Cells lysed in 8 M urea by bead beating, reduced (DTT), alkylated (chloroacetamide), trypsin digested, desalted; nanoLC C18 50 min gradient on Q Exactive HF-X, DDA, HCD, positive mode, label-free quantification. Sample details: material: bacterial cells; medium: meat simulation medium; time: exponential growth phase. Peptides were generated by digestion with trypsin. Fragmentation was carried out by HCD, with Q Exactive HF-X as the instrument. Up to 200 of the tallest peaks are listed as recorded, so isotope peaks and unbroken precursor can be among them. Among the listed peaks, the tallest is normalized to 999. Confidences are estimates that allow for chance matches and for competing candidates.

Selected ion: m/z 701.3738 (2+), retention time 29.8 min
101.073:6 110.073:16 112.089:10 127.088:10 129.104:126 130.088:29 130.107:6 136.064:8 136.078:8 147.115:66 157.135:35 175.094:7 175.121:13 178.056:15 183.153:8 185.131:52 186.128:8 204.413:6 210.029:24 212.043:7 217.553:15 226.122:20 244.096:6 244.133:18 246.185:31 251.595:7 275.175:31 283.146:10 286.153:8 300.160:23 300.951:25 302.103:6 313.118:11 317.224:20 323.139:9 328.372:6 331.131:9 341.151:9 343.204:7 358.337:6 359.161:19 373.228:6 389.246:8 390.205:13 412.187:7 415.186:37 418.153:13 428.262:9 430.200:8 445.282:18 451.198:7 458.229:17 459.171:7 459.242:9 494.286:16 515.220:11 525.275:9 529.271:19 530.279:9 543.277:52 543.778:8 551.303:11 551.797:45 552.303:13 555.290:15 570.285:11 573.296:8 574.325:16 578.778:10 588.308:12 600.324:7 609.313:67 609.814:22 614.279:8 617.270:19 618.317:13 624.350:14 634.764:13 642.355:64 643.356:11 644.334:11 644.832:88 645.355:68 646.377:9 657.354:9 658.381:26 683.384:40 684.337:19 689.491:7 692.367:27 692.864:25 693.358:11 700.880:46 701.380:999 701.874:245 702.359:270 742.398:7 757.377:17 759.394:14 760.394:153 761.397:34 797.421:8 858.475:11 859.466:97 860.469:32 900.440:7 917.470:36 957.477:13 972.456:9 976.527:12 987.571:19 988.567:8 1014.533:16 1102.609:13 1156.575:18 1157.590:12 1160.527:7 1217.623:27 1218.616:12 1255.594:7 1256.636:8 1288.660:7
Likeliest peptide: IADDKVN[+0.9840]AEQAVK
Reliability: high, 99%
Calculated mass: 1400.7147 Da
Cleavages seen: 12 of 12
Residues whose order the peaks leave open: none
Peak annotations: y1 147.115; y2 246.185; y3 317.224; y4 445.282; y5 574.325; y6 645.355; y7 760.394; y8 859.466; y9 987.571; y9^2+ 494.286; y10 1102.609; y10^2+ 551.797; y11 1217.623; y11^2+ 609.313; y12 1288.660; y12^2+ 644.832; b2 185.131; b3 300.160; b4 415.186; b5 543.277; b6 642.355; b7 757.377; b9 957.477; b11 1156.575; b11^2+ 578.778; y1-H2O 129.104; y1-NH3 130.088; y4-NH3 428.262; b5-H2O 525.275; b6-H2O 624.350; a2 157.135; prec-H2O^2+ 692.367; internal-DK 244.133; internal-ADD 302.103; internal-DKV 343.204; internal-DDK 359.161; internal-ADDK 430.200; internal-DDKV 458.229; imm. Q 101.073; y1-H2O iso1 130.107; y10^2+ iso1 552.303; y11^2+ iso1 609.814; b6 iso1 643.356; prec-H2O^2+ iso1 692.864; y7 iso1 761.397; y8 iso1 860.469; y9 iso1 988.567; y11 iso1 1218.616